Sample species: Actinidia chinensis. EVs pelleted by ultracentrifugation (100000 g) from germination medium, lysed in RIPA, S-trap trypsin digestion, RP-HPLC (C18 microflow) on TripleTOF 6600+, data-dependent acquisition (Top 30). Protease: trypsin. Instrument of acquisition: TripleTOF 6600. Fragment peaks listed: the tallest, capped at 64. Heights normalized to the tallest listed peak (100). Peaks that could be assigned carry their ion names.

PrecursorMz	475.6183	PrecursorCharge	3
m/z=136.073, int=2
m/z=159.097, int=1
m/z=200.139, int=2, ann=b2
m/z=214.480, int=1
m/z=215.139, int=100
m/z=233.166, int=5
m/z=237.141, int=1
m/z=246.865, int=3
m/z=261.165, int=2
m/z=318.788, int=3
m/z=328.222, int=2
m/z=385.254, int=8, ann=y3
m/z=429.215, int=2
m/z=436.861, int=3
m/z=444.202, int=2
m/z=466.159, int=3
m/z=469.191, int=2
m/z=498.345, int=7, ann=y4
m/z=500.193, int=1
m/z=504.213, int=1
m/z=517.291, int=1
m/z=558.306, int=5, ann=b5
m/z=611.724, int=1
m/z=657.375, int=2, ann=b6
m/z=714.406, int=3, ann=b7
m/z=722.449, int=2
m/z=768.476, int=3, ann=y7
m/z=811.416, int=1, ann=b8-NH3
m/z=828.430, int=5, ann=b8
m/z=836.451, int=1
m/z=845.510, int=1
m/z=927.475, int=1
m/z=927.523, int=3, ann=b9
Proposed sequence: KANLMVGNVLPLR 99%
PTMs: none | Formula: C63H113N19O16S | Theoretical neutral mass: 1423.8333 Da | Precursor error: -0.2 ppm | Matched intensity: 21% | Bonds covered: 7 of 12 | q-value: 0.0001 | Observed mass: 1423.833 Da | Residues whose order the peaks leave open: K1-A2, N3-M5, P11-R13